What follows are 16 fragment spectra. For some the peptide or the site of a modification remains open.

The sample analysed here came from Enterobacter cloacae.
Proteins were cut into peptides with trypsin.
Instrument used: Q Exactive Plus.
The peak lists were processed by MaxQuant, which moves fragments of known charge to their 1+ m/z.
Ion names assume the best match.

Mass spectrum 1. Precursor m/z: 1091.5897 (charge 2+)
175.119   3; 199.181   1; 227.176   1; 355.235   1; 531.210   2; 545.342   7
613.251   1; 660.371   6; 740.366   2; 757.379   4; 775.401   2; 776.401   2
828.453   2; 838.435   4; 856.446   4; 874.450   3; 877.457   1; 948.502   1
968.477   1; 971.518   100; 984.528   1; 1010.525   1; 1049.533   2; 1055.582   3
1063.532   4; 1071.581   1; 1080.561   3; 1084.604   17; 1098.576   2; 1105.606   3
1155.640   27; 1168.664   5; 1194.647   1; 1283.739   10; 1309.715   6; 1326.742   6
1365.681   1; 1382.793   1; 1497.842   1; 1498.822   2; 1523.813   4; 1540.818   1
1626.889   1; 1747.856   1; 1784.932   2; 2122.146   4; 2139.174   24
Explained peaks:
- y1 +R, 175.119
- y5, 545.342
- y12, 1326.742
- y14 +DV, 1540.818
- b2 +LL, 227.176
- b3 +Q, 355.235
- b7, 757.379
- b8 +V, 856.446
- b9 +K, 984.528
- b10 +A, 1055.582
- b11 +I, 1168.664
- y12-NH3, 1309.715
- y14-NH3, 1523.813
- y16-NH3(2+), 877.457
- b8-H2O, 838.435
- b13-NH3(2+), 660.371
- a2, 199.181
- a8, 828.453
Peptide call: LLQGTEDVKAIPAD[+57.0215]EASIVR, low, 55%; LLQGTEDVKAIPADE[+57.0215]ASIVR, very low, 20%
Too few site-determining ions to place the modification firmly.
Precursor neutral mass: 2181.165 Da

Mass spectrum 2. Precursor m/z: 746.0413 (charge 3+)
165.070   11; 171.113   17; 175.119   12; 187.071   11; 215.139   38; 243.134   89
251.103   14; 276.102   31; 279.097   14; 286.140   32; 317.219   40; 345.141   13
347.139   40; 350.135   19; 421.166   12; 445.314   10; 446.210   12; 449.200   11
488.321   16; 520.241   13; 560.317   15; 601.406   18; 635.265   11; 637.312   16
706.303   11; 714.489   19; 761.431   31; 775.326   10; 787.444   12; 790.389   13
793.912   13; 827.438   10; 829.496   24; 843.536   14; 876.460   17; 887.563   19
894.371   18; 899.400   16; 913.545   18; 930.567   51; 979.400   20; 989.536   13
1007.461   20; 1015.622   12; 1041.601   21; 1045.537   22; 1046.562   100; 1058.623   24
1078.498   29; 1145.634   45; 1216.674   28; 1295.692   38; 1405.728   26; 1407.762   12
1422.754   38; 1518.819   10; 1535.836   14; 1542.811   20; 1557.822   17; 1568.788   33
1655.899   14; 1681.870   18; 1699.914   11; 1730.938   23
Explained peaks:
- y3 +GLK, 317.219
- y4 +K[+43.0058], 488.321
- y5 +L, 601.406
- y6 +L, 714.489
- y7 +E, 843.536
- y8 +S, 930.567
- y9 +Q, 1058.623
- b2 +VA, 171.113
- b3 +D, 286.140
- b4 +Y, 449.200
- b5 +A, 520.241
- b6 +D, 635.265
- b7 +A, 706.303
- b10 +SAD, 979.400
- y8-NH3, 913.545
- y9-NH3, 1041.601
- b8-H2O, 775.326
- int QSE, 345.141
- int ADY, 350.135
Peptide call: VADYADASADAQQSELLK[+43.0058]GLK, high, 90%
Modified residues: carbamylation on K18; Error: +0.1 ppm; Share of listed intensity explained: 27%; Cleavages seen: 14 of 20; Precursor neutral mass: 2235.102 Da

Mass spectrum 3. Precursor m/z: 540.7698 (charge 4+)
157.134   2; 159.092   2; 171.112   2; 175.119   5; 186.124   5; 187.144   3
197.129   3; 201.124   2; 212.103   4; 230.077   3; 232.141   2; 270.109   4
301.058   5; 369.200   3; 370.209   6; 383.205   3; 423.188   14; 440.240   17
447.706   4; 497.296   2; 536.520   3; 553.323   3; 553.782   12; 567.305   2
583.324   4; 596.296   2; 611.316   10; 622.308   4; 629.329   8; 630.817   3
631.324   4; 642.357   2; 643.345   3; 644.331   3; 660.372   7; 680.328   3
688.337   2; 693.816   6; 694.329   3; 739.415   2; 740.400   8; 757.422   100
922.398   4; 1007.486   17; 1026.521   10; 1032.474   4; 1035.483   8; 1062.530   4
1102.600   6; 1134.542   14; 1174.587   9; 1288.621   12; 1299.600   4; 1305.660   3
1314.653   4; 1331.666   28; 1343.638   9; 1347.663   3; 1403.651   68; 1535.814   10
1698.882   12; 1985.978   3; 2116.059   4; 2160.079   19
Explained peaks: none
Peptide call: unknown
Precursor neutral mass: 2159.050 Da

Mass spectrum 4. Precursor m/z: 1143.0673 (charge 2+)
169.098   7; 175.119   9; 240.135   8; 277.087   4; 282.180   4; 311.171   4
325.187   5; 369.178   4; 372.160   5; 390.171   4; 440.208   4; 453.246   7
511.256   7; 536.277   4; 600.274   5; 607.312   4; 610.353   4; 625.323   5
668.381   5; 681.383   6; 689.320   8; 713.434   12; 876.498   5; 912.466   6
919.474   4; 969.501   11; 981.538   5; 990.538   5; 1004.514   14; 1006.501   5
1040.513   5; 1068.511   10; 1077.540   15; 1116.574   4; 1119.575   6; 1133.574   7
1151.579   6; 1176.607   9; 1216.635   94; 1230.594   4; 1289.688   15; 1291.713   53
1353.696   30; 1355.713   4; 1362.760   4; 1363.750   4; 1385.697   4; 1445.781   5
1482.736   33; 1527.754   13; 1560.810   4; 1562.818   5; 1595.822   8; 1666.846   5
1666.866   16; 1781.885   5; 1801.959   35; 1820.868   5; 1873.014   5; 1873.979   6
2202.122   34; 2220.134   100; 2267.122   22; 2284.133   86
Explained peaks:
- y1 +R, 175.119
- y6, 713.434
- y7 +Y, 876.498
- y8 +N, 990.538
- y9 +E, 1119.575
- y10 +P, 1216.635
- y11 +H, 1353.696
- y12 +E, 1482.736
- y13 +I, 1595.822
- y14 +A, 1666.846
- y15 +D, 1781.885
- b2 +EM[+15.9949], 277.087
- b3 +L, 390.171
- b6 +LDA, 689.320
- b9 +IEH, 1068.511
- b3-H2O, 372.160
- b5-H2O, 600.274
- b6-CH4SO, 625.323
- b9-CH4SO, 1004.514
- a9, 1040.513
- precursor-H2O(2+), 1133.574
- precursor, 2284.133
- int PNL, 325.187
Peptide call: EM[+15.9949]LLDAIEHPENYPNLTIR selected as M+1, very high, 99%
Modified residues: oxidation on M2; Share of listed intensity explained: 44%; Cleavages seen: 13 of 18; Precursor neutral mass: 2284.120 Da (M+1 peak)

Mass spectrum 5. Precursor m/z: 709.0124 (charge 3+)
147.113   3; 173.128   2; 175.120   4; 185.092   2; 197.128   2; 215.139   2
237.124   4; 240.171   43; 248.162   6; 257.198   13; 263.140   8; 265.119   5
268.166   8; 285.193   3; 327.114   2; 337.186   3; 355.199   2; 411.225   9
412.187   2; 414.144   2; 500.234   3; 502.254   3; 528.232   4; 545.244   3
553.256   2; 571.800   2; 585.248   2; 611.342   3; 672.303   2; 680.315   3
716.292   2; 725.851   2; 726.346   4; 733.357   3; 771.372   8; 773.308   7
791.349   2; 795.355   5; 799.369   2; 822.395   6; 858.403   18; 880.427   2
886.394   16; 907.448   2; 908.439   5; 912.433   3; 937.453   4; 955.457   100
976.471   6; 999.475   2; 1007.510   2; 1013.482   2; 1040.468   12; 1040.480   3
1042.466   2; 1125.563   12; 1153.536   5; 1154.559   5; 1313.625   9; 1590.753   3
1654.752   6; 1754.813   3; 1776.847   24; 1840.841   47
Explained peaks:
- y1 +K, 147.113
- y2 +T, 248.162
- y3 +Y, 411.225
- y5 +SI, 611.342
- y6 +C[+57.0215], 771.372
- y7 +S, 858.403
- y8 +P, 955.457
- y10 +GI, 1125.563
- y12 +GM, 1313.625
- y13(2+) +H, 725.851
- y15 +M[+15.9949]G, 1654.752
- y17 +SV, 1840.841
- b2 +K[+43.0058]I, 285.193
- y8-H2O, 937.453
- y15-CH4SO, 1590.753
- y17-CH4SO, 1776.847
- b2-NH3, 268.166
- b3-NH3, 355.199
- b10-NH3, 1040.468
- a2, 257.198
- int PS, 185.092
- int YT-CO, 237.124
- int YT, 265.119
- int PSC[+57.0215]SI, 545.244
Peptide call: K[+43.0058]ISVM[+15.9949]GHGMGIPSC[+57.0215]SIYTK, moderate, 70%; [+43.0058]-KISVM[+15.9949]GHGMGIPSC[+57.0215]SIYTK, very low, 20%
Too few site-determining ions to place the modification firmly.
Precursor neutral mass: 2124.015 Da

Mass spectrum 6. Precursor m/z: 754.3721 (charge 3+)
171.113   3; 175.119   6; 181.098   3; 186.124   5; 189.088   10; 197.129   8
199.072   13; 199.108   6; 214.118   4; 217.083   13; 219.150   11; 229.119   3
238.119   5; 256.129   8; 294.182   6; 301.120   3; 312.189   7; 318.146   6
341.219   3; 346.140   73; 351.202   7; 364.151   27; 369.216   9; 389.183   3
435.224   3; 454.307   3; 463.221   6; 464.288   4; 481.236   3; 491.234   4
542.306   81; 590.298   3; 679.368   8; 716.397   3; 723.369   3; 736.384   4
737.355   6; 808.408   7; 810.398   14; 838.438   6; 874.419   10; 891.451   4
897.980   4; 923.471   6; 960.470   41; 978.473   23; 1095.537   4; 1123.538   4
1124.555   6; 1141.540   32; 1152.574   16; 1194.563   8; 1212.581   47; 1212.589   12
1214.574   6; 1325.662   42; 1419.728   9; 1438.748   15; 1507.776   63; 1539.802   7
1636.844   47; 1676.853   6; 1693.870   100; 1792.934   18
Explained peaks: none
Peptide call: unknown
Precursor neutral mass: 2260.094 Da

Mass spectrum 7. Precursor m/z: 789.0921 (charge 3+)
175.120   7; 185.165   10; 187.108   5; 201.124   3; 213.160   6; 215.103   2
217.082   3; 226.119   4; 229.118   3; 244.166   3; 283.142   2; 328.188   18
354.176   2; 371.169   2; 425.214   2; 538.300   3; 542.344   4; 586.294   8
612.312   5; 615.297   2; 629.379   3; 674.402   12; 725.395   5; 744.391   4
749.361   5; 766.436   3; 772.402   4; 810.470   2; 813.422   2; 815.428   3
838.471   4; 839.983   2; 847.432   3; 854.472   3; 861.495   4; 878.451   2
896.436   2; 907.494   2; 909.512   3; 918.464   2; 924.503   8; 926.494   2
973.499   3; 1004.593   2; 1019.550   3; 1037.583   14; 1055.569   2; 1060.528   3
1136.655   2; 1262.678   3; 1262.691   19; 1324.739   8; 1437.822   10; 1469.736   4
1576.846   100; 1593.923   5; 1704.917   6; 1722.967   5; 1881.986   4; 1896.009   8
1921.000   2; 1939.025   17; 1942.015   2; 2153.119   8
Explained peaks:
- y1 +R, 175.120
- y4 +PK[+43.0058]V, 542.344
- y5 +S, 629.379
- y6 +H, 766.436
- y8 +AS, 924.503
- y9 +L, 1037.583
- y10 +V, 1136.655
- y12 +ST, 1324.739
- y13 +L, 1437.822
- y15 +GV, 1593.923
- y17(2+) +GA, 861.495
- y18 +C[+57.0215], 1881.986
- y19 +G, 1939.025
- y20(2+) +V, 1019.550
- y21 +D, 2153.119
- b2 +VL, 213.160
- b3 +D, 328.188
- b20, 1921.000
- a2, 185.165
Peptide call: VLDVGC[+57.0215]GAGVLSTVLASHSPK[+43.0058]VR, high, 85%
Modified residues: carbamidomethylation on C6 and carbamylation on K21; Error: -1.6 ppm; Share of listed intensity explained: 34%; Cleavages seen: 16 of 22; Precursor neutral mass: 2364.254 Da

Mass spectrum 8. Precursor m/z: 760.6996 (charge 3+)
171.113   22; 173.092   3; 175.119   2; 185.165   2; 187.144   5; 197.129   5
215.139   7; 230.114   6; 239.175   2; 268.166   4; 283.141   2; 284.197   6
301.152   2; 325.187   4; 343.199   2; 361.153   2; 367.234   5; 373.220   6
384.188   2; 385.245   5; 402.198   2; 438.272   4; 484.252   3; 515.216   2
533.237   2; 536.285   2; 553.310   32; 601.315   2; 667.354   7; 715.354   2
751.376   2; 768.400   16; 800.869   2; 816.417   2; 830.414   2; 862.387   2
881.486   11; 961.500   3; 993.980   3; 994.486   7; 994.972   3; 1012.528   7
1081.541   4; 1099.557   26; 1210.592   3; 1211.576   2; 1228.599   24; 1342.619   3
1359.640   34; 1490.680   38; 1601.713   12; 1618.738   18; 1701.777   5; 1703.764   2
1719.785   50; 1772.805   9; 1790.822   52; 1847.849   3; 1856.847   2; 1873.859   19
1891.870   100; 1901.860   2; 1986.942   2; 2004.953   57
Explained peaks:
- y1 +R, 175.119
- y3 +PT, 373.220
- y5 +PM, 601.315
- y6 +N, 715.354
- y14(2+), 862.387
- b2 +AV, 171.113
- b3 +I, 284.197
- b4 +T, 385.245
- b4-H2O, 367.234
- b5-H2O, 438.272
- int ATQ-H2O, 283.141
- int ATQ, 301.152
- int TQM, 361.153
- int TATQ, 402.198
Peptide call: AVITATQMMESM[+57.0215]ITNPMPTR, low, 40%; AVITATQM[+57.0215]MESMITNPMPTR, very low, 20%; AVITATQMM[+57.0215]ESMITNPMPTR, very low, 15%
Too few site-determining ions to place the modification firmly.
Precursor neutral mass: 2279.077 Da

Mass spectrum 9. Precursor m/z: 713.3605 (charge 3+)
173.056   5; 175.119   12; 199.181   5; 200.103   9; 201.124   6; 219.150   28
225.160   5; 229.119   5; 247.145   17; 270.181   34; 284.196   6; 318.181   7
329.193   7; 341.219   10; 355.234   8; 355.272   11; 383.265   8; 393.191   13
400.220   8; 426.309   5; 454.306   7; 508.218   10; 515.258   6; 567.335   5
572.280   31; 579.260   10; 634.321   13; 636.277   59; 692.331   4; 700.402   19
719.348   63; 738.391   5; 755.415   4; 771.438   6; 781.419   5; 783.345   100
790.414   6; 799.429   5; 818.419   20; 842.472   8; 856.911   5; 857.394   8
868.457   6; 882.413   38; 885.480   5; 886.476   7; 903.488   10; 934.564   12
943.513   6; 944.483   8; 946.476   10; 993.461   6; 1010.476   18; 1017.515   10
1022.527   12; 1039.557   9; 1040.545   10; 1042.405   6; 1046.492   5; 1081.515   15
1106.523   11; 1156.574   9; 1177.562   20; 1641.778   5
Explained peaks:
- y1 +R, 175.119
- y3 +AM[+15.9949], 393.191
- y4 +D, 508.218
- y5 +A, 579.260
- y6 +G, 636.277
- y7 +F, 783.345
- y8 +V, 882.413
- y9 +Q, 1010.476
- y10 +A, 1081.515
- b3 +VGL, 270.181
- b4 +I, 383.265
- b5 +A, 454.306
- b10, 799.429
- y3-CH4SO, 329.193
- y5-CH4SO, 515.258
- y6-CH4SO, 572.280
- y7-CH4SO, 719.348
- y8-CH4SO, 818.419
- y9-CH4SO, 946.476
- y10-CH4SO, 1017.515
- b10-H2O, 781.419
- b11-H2O, 868.457
- b12-H2O, 1039.557
- b12-NH3, 1040.545
- a4, 355.272
- a5, 426.309
- a10, 771.438
- int AQ, 200.103
- int VF-CO, 219.150
- int VF, 247.145
- int GLI, 284.196
- int GLIA, 355.234
Peptide call: VGLIAGSGGSSK[+43.0058]AQVFGADAM[+15.9949]R, high, 90%
Modified residues: carbamylation on K12 and oxidation on M21; Error: +0.5 ppm; Share of listed intensity explained: 70%; Cleavages seen: 13 of 21; Precursor neutral mass: 2137.060 Da

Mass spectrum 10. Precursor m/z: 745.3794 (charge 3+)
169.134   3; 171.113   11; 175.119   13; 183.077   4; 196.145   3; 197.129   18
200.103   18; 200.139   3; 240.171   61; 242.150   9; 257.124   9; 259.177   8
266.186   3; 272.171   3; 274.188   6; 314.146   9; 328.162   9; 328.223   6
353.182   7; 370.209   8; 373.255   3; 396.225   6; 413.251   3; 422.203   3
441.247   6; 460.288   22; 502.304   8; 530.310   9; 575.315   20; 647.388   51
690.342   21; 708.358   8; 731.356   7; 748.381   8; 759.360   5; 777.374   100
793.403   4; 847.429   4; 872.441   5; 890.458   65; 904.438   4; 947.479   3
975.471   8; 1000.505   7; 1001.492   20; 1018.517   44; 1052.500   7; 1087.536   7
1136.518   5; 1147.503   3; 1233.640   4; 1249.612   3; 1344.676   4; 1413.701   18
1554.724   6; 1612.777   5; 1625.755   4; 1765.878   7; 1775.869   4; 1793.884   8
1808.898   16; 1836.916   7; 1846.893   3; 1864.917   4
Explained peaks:
- y1 +R, 175.119
- y2 +V, 274.188
- y3 +V, 373.255
- y4 +S, 460.288
- y5 +D, 575.315
- y6 +D, 690.342
- y7 +S, 777.374
- y8 +L, 890.458
- y9 +Q, 1018.517
- b2 +LG, 171.113
- y7-H2O, 759.360
- y8-H2O, 872.441
- y9-H2O, 1000.505
- y9-NH3, 1001.492
- y20-NH3(2+), 1052.500
- a3, 200.139
- int AQ, 200.103
- int QL, 242.150
- int GAQ, 257.124
- int GAQA, 328.162
- int LGAQ, 370.209
Peptide call: LGGTMRLGAQAC[+57.0215]QLSDDSVVR, high, 90%
Modified residues: carbamidomethylation on C12; Error: +9.9 ppm; Share of listed intensity explained: 53%; Cleavages seen: 10 of 20; Precursor neutral mass: 2233.116 Da

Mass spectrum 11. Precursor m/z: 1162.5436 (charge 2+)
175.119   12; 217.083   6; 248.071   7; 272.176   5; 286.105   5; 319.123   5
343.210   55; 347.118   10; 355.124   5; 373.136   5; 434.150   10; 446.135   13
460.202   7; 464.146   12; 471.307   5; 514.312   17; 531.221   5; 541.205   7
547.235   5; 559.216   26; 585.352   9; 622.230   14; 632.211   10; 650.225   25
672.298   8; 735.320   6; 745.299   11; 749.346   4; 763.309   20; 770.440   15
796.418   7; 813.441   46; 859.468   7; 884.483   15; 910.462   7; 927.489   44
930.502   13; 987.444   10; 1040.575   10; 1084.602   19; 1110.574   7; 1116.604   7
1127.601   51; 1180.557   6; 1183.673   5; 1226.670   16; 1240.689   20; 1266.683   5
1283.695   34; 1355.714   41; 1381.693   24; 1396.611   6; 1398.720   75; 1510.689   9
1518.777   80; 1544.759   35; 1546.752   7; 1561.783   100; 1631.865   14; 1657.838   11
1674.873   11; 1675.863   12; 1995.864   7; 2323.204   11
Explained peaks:
- y1 +R, 175.119
- y3 +PA, 343.210
- y4 +K, 471.307
- y13, 1398.720
- y14 +Y, 1561.783
- y15 +I, 1674.873
- b2 +DT, 217.083
- b4 +SC[+57.0215], 464.146
- b5 +W, 650.225
- b6 +I, 763.309
- y10-H2O, 1110.574
- y13-NH3, 1381.693
- y14-NH3, 1544.759
- y15-NH3, 1657.838
- b3-H2O, 286.105
- b4-H2O, 446.135
- b5-H2O, 632.211
- b6-H2O, 745.299
- a5, 622.230
- a6, 735.320
- int SC[+57.0215]W, 434.150
- int C[+57.0215]WI, 460.202
- int SC[+57.0215]WI, 547.235
- y15 isotope, 1675.863
Peptide call: DTSC[+57.0215]WIYNGVS[+27.9949]INPM[+15.9949]AKPAR, very low, 25%
Precursor neutral mass: 2323.073 Da

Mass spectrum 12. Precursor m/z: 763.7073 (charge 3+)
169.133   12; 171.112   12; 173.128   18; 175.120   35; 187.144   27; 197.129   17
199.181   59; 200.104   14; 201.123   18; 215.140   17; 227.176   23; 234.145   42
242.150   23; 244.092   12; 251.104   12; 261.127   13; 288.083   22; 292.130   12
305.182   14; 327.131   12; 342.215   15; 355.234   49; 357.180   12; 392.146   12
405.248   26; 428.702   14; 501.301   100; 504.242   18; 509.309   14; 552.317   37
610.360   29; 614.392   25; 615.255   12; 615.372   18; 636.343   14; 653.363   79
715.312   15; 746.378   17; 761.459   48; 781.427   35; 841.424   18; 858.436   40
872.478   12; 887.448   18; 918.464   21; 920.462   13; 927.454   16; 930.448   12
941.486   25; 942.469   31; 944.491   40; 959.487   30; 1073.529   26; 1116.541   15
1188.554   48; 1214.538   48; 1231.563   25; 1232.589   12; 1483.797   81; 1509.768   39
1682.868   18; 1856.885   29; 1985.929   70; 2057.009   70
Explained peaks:
- y2 +SK, 234.145
- y3 +K[+43.0058], 405.248
- y4 +F, 552.317
- y5 +T, 653.363
- y6 +Q, 781.427
- y7 +Y, 944.491
- y9 +GD, 1116.541
- y10 +D, 1231.563
- b2 +LI, 227.176
- b3 +Q, 355.234
- b7, 858.436
- b8 +T, 959.487
- y5-NH3, 636.343
- y7-NH3, 927.454
- y10-NH3, 1214.538
- b7-NH3, 841.424
- b8-H2O, 941.486
- b8-NH3, 942.469
- a2, 199.181
- int DGD, 288.083
Peptide call: LIQLM[+15.9949]NETVDGDYQTFK[+43.0058]SK, high, 90%
Modified residues: oxidation on M5 and carbamylation on K17; Error: +0.3 ppm; Share of listed intensity explained: 38%; Cleavages seen: 12 of 18; Precursor neutral mass: 2288.100 Da

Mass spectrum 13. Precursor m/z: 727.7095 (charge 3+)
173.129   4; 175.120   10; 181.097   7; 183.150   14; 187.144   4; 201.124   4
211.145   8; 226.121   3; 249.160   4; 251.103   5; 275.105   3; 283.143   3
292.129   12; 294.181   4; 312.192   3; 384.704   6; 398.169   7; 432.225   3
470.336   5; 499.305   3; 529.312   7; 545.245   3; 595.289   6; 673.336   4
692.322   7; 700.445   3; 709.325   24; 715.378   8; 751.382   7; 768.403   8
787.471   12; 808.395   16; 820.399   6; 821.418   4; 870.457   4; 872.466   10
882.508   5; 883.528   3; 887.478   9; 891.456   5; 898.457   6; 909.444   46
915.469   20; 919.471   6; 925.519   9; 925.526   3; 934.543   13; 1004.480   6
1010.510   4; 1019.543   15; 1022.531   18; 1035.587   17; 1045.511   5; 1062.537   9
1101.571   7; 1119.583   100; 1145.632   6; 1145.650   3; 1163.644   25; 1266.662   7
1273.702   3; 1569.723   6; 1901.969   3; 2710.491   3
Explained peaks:
- y1 +R, 175.120
- y3 +QE, 432.225
- y4 +Y, 595.289
- y5 +N, 709.325
- y6 +V, 808.395
- y7 +T, 909.444
- y8 +L, 1022.531
- y9 +P, 1119.583
- y10 +F, 1266.662
- b7, 768.403
- b7(2+), 384.704
- b8 +F, 915.469
- b9 +F, 1062.537
- y9-H2O, 1101.571
- y13-NH3(2+), 820.399
- b2-NH3, 226.121
- b7-NH3, 751.382
- b9-NH3, 1045.511
- a8, 887.478
- int TV-CO, 173.129
- int PL-CO, 183.150
- int TV, 201.124
- int PL, 211.145
- int PGQ, 283.143
- int YQ, 292.129
- int PLT-H2O, 294.181
- int PLT, 312.192
- int PGQD, 398.169
Peptide call: K[+43.0058]AKPGQDFFPLTVNYQER, low, 50%; [+43.0058]-KAKPGQDFFPLTVNYQER, very low, 20%; KAK[+43.0058]PGQDFFPLTVNYQER, very low, 15%
Too few site-determining ions to place the modification firmly.
Precursor neutral mass: 2180.107 Da

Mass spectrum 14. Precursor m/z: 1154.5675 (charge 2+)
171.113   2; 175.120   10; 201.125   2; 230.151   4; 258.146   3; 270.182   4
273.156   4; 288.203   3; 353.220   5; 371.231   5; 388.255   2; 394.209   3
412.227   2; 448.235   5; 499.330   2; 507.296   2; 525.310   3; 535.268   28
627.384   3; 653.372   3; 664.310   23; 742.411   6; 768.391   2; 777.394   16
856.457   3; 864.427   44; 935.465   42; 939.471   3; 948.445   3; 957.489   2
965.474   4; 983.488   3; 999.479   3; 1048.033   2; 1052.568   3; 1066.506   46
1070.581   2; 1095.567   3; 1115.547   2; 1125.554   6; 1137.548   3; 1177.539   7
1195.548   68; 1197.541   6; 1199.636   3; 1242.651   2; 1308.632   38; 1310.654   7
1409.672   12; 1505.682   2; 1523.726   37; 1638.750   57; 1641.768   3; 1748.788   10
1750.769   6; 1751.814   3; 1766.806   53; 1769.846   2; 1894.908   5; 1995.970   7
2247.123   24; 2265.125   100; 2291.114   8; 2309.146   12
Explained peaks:
- y1 +R, 175.120
- y2 +I, 288.203
- y3 +C[+57.0215], 448.235
- y4 +S, 535.268
- y5 +E, 664.310
- y6 +L, 777.394
- y7 +S, 864.427
- y8 +A, 935.465
- y9 +M, 1066.506
- y10 +E, 1195.548
- y11 +I, 1308.632
- y12 +T, 1409.672
- y13 +N, 1523.726
- y14 +D, 1638.750
- y15 +Q, 1766.806
- b2 +IG, 171.113
- b3 +V, 270.182
- b4 +T, 371.231
- y10-H2O, 1177.539
- y15-H2O, 1748.788
- b4-H2O, 353.220
- b5-NH3, 525.310
- b7-NH3, 768.391
- b9-NH3, 983.488
- int VT, 201.125
- int GVT, 258.146
- int TK[+43.0058], 273.156
Peptide call: IGVTK[+43.0058]QDNTIEMASLESC[+57.0215]IR, high, 90%
Modified residues: carbamylation on K5 and carbamidomethylation on C18; Error: +0.2 ppm; Share of listed intensity explained: 68%; Cleavages seen: 18 of 19; Precursor neutral mass: 2307.120 Da

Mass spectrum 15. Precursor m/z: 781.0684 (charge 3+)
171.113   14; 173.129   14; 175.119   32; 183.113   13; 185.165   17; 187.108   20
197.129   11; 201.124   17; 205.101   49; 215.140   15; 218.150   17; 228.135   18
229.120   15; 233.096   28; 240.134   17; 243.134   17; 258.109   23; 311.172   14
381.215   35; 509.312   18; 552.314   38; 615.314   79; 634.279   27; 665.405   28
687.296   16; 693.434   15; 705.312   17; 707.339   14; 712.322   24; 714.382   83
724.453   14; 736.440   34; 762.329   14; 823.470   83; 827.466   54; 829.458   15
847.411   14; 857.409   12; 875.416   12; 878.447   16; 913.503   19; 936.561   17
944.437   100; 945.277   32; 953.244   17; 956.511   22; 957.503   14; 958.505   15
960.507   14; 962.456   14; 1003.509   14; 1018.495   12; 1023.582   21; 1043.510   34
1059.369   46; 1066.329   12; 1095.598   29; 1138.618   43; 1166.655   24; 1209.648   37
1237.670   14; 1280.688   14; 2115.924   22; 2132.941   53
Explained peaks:
- y2 +AK, 218.150
- y3 +Y, 381.215
- y4 +K[+43.0058], 552.314
- y5 +I, 665.405
- y6 +A, 736.440
- y7 +S, 823.470
- y8 +L, 936.561
- y9 +S, 1023.582
- y10 +D, 1138.618
- y11 +A, 1209.648
- y12 +A, 1280.688
- b2 +TM, 233.096
- b6, 634.279
- b7 +A, 705.312
- b8 +G, 762.329
- b9 +L, 875.416
- b10 +S, 962.456
- y2-NH3, 201.124
- b7-H2O, 687.296
- b9-H2O, 857.409
- b10-H2O, 944.437
- b11-H2O, 1043.510
- a2, 205.101
- int GI, 171.113
- int SV, 187.108
- int AAD, 258.109
Peptide call: TMAC[+57.0215]GIAGLSVAADSLSAIK[+43.0058]YAK, high, 90%
Modified residues: carbamidomethylation on C4 and carbamylation on K20; Error: +0.7 ppm; Share of listed intensity explained: 46%; Cleavages seen: 17 of 22; Precursor neutral mass: 2340.183 Da

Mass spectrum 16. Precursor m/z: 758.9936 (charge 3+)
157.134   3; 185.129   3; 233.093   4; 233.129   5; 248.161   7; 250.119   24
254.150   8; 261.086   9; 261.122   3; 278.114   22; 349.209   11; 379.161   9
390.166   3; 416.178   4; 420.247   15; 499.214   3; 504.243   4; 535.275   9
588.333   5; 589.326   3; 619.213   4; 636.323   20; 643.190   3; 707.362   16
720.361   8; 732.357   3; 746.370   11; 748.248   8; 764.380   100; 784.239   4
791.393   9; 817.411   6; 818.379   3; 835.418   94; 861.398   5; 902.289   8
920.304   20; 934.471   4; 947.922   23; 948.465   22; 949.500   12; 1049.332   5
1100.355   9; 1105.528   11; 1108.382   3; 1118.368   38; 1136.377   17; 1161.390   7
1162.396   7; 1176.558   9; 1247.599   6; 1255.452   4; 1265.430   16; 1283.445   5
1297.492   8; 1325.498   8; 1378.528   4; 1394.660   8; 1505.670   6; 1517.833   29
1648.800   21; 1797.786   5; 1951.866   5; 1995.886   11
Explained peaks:
- y2 +TK, 248.161
- y3 +T, 349.209
- y4 +A, 420.247
- y5 +D, 535.275
- y6 +T, 636.323
- y7 +A, 707.362
- y8 +G, 764.380
- y9 +A, 835.418
- b2 +NY, 278.114
- b3 +T, 379.161
- y8-H2O, 746.370
- y9-H2O, 817.411
- b2-NH3, 261.086
- b10-H2O, 1162.396
- a2, 250.119
- int LA-CO, 157.134
- int LA, 185.129
- int PY-CO, 233.129
- int PY, 261.122
Peptide call: NYTPYEGDESFLAGATDATTK and an aluminium ion in place of three protons (+23.958 Da), position not fixed by the fragments, high, 90%
Precursor neutral mass: 2273.959 Da